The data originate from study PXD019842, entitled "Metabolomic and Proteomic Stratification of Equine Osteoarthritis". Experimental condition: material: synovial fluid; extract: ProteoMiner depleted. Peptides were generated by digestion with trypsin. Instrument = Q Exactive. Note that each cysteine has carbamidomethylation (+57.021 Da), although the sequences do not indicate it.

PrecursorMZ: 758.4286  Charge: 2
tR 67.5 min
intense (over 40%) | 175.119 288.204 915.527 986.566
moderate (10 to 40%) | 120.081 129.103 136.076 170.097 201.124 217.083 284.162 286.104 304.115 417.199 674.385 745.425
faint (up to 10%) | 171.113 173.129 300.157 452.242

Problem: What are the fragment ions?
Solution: 175.119 -> y1, 288.204 -> y2, 674.385 -> y6, 745.425 -> y7, 915.527 -> y9, 986.566 -> y10, 201.124 -> b2, 417.199 -> b4, 284.162 -> b3-H2O, 173.129 -> a2, 171.113 -> int(GL), 217.083 -> int(TD), 286.104 -> int(STD-H2O), 300.157 -> int(DIA), 304.115 -> int(STD)

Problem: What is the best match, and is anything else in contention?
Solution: LSTDIAGLASAIDIR
Estimated confidence: 0.99

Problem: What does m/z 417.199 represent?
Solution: That peak, m/z 417.199, is b4: the first 4 residues (LSTD), charge 1+.